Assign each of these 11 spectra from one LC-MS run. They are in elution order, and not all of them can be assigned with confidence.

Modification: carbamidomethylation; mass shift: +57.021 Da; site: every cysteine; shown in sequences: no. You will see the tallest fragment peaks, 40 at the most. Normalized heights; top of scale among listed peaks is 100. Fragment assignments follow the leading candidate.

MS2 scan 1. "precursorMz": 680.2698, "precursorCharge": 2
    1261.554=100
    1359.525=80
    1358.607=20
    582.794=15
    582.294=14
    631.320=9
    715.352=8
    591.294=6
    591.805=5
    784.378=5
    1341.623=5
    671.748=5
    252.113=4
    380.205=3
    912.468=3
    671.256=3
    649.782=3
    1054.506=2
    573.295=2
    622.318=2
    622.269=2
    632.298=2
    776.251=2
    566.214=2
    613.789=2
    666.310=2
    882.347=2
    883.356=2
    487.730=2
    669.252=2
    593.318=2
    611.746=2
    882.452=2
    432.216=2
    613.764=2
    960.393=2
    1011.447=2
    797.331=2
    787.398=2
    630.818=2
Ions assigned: 1359.525 -> parent, 715.352 -> y6-98, 671.748 -> parent-17^2+, 252.113 -> b2, 380.205 -> b3, 671.256 -> parent-18^2+, 882.347 -> y7-98, 883.356 -> y7-98 iso1, 611.746 -> y9^2+
Putative peptide: HNKS(+79.97)PTLS(+79.97)CR
Confidence: toss-up
Competing matches: HNKS(+79.97)PT(+79.97)LSCR - long shot
The peaks do not settle the modification site.
Species: Homo sapiens
Measured neutral mass: 1358.525 Da

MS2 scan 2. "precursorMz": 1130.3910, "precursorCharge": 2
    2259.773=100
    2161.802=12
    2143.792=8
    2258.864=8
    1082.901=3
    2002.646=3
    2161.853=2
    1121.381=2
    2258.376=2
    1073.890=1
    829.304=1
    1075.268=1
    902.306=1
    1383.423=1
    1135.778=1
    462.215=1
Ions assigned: 2259.773 -> parent, 2002.646 -> y17, 1121.381 -> parent-18^2+, 829.304 -> b8, 902.306 -> y16-98^2+, 1383.423 -> b12, 462.215 -> y4
Putative peptide: TGVTS(+79.97)TSDS(+79.97)EEEGDDQEGEK
Confidence: long shot
Competing matches: TGVTSTS(+79.97)DS(+79.97)EEEGDDQEGEK - long shot; TGVTST(+79.97)SDS(+79.97)EEEGDDQEGEK - long shot; TGVTS(+79.97)TS(+79.97)DSEEEGDDQEGEK - long shot
The peaks do not settle the modification site.
Measured neutral mass: 2258.767 Da

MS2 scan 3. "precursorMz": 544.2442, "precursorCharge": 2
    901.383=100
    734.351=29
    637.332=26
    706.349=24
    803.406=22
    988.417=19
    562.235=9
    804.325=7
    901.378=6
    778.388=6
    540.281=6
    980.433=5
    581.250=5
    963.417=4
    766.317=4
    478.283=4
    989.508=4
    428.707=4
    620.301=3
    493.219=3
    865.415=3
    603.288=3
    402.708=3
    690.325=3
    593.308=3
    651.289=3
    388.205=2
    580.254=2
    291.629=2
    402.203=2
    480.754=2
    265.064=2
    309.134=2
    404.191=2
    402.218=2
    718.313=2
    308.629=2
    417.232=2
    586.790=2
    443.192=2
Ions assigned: 901.383 -> y7, 637.332 -> y5, 706.349 -> y6-98, 803.406 -> y7-98, 988.417 -> y8, 804.325 -> y6, 540.281 -> y4, 620.301 -> y5-17, 402.203 -> y7-98^2+
Putative peptide: VSPS(+79.97)PTTYR
Confidence: near certain
Chemical formula: C44H71N12O18P
Mass error: -0.8 ppm
Species: Homo sapiens
Measured neutral mass: 1086.474 Da

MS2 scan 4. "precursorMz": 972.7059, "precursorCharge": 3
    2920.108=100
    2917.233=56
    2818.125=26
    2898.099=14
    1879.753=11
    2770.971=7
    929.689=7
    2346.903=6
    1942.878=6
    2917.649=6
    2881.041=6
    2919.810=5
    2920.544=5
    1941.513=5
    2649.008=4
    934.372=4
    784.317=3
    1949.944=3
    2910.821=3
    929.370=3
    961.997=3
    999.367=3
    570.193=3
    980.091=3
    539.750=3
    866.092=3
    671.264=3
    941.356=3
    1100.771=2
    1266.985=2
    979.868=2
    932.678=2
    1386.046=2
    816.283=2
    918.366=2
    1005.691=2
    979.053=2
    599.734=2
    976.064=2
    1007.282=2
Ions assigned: 2346.903 -> y20, 570.193 -> b5, 671.264 -> y12-18^2+, 941.356 -> b8, 1266.985 -> y22^2+, 979.868 -> y17-17^2+, 918.366 -> y9-17, 599.734 -> b10^2+
Putative peptide: MHDGELEEQEEDDEKS(+79.97)DSEGGDLDK
Confidence: long shot
Competing matches: MHDGELEEQEEDDEKSDS(+79.97)EGGDLDK - long shot
The peaks do not settle the modification site.
Measured neutral mass: 2915.096 Da

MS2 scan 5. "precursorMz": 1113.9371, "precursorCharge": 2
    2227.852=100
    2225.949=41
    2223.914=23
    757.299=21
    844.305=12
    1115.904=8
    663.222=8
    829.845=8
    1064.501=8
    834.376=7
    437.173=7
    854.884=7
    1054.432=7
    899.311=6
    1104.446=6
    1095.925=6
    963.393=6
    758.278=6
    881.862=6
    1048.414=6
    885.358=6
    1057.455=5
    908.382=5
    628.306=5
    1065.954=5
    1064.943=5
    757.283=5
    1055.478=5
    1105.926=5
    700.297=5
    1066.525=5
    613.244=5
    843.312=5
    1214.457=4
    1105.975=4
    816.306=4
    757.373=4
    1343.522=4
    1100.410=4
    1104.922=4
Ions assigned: 757.299 -> y7, 844.305 -> b7, 963.393 -> y16^2+, 881.862 -> y15^2+, 885.358 -> y8, 1064.943 -> parent-98^2+, 613.244 -> y5, 1214.457 -> b10, 816.306 -> a7
Putative peptide: DADYSYEQQNQQGSMS(+79.97)PAK
Confidence: very likely
Chemical formula: C88H132N25O39PS
Mass error: +1.1 ppm
Species: Homo sapiens
Measured neutral mass: 2225.860 Da

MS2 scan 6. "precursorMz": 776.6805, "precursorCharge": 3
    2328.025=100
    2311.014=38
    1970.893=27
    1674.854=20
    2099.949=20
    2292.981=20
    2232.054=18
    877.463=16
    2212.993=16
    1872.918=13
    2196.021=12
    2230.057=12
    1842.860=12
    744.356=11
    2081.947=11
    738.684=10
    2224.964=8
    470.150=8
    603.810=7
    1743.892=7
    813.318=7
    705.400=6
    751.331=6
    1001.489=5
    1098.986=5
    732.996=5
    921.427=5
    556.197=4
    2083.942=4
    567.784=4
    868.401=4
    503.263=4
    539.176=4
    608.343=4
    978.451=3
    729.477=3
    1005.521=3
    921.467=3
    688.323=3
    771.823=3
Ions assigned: 2328.025 -> parent, 1970.893 -> y18, 1674.854 -> y16, 2099.949 -> y19, 877.463 -> y8, 1872.918 -> y18-98, 470.150 -> b4-17, 1001.489 -> y19-98^2+, 1098.986 -> y20-17^2+, 921.427 -> y17^2+, 556.197 -> b5-98, 2083.942 -> b20-98, 567.784 -> y10^2+, 503.263 -> y9^2+, 1005.521 -> y9
Putative peptide: NNEES(+79.97)PTATVAEQGEDITSKK
Confidence: very likely
Chemical formula: C91H151N26O43P
Mass error: +1.3 ppm
Species: Homo sapiens
Measured neutral mass: 2327.020 Da

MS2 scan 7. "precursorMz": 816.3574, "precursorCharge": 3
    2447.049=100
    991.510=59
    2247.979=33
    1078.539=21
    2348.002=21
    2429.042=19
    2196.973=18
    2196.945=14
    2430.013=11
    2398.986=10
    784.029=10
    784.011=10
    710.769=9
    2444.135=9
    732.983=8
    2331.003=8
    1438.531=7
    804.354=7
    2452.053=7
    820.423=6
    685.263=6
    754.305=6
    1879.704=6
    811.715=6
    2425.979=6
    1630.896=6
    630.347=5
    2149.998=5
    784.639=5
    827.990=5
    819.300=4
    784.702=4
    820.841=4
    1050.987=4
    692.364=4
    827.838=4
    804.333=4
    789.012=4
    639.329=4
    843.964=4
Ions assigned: 2447.049 -> parent, 991.510 -> y9, 1078.539 -> y10, 2196.945 -> y19, 1438.531 -> b12-18, 685.263 -> b11^2+, 630.347 -> y6, 819.300 -> b14-17^2+, 827.838 -> b14^2+
Putative peptide: YSPTS(+79.97)PKYS(+79.97)PTSPTYSPTTPK
Confidence: long shot
Competing matches: YS(+79.97)PTSPKYS(+79.97)PTSPTYSPTTPK - long shot; YSPTSPKY(+79.97)S(+79.97)PTSPTYSPTTPK - long shot; YSPTS(+79.97)PKY(+79.97)SPTSPTYSPTTPK - long shot
The peaks do not settle the modification site.
Measured neutral mass: 2446.050 Da

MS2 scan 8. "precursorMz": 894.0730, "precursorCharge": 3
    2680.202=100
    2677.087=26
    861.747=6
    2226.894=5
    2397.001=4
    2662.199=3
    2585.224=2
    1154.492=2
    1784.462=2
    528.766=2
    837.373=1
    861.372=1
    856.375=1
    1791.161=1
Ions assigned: 2680.202 -> parent, 2226.894 -> y20, 2397.001 -> y22, 1154.492 -> y10, 528.766 -> y10-98^2+, 837.373 -> y23^3+, 856.375 -> y24^3+
Putative peptide: LGLGLDDESNNQQAAATQS(+79.97)PGDSRR
Confidence: toss-up
Competing matches: LGLGLDDESNNQQAAATQSPGDS(+79.97)RR - long shot; LGLGLDDESNNQQAAAT(+79.97)QSPGDSRR - long shot
The peaks do not settle the modification site.
Measured neutral mass: 2679.197 Da

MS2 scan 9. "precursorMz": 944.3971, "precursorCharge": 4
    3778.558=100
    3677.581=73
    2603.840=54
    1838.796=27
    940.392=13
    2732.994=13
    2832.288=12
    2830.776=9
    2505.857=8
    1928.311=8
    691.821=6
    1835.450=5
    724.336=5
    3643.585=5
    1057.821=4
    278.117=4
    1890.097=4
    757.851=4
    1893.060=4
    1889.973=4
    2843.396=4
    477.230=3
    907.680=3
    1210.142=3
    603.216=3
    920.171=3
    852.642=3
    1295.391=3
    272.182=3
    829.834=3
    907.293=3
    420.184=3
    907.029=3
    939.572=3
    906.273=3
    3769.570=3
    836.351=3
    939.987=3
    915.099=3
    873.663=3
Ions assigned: 691.821 -> b12^2+, 477.230 -> y4, 1210.142 -> b31^3+
Putative peptide: ILDELDKDDSTHES(+79.97)LSQESES(+79.97)EEDGIHVDSQK
Confidence: long shot
Competing matches: ILDELDKDDSTHESLS(+79.97)QESES(+79.97)EEDGIHVDSQK - long shot; ILDELDKDDSTHESLSQES(+79.97)ES(+79.97)EEDGIHVDSQK - long shot; ILDELDKDDSTHES(+79.97)LSQES(+79.97)ESEEDGIHVDSQK - long shot
The peaks do not settle the modification site.
Measured neutral mass: 3773.559 Da

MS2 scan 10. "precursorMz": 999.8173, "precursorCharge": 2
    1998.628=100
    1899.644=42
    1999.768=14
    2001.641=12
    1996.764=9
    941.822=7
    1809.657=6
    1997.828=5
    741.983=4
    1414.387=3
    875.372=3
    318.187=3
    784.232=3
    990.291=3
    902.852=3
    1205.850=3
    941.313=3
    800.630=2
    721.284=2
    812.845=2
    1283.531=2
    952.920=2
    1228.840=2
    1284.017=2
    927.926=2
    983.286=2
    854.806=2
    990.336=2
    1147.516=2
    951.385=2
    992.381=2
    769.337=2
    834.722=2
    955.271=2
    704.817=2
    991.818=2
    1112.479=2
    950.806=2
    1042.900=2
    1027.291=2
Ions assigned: 1998.628 -> parent, 1414.387 -> b11, 318.187 -> b3, 1027.291 -> y7
Putative peptide: GLFQDEDS(+79.97)CS(+79.97)DCSYR
Confidence: long shot
Competing matches: GLFQDEDS(+79.97)CSDCS(+79.97)YR - long shot; GLFQDEDS(+79.97)CSDCSY(+79.97)R - long shot
The peaks do not settle the modification site.
Measured neutral mass: 1997.620 Da

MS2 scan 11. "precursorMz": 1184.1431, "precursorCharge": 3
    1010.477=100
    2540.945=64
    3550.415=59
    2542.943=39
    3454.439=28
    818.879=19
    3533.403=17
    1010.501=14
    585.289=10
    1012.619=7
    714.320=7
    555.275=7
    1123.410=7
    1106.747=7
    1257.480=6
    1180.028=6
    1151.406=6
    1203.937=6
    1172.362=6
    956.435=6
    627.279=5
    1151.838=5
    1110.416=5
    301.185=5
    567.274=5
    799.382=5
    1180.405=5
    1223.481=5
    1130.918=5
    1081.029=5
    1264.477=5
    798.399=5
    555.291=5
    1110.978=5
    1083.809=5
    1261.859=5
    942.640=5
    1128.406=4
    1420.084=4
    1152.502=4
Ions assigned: 1010.477 -> y10, 2540.945 -> b23, 3550.415 -> parent, 818.879 -> y15^2+, 585.289 -> b6, 714.320 -> b7, 555.275 -> y11^2+, 627.279 -> internal PEDWV, 301.185 -> y3, 567.274 -> b6-18, 1264.477 -> b12-18, 798.399 -> y8
Putative peptide: TDPASLETGQDS(+79.97)EDDSGEPEDWVPDPVDADPGK
Confidence: long shot
Competing matches: TDPASLETGQDSEDDS(+79.97)GEPEDWVPDPVDADPGK - long shot; TDPASLET(+79.97)GQDSEDDSGEPEDWVPDPVDADPGK - long shot
The peaks do not settle the modification site.
Measured neutral mass: 3549.407 Da

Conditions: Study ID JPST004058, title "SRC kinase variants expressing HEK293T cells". The specimen is from Homo sapiens. Experimental condition: strain: HEK293T; material: cell lysate; extract: TiO2 phosphopeptide enrichment; genotype: GFP only (control). Proteolytic enzyme: trypsin.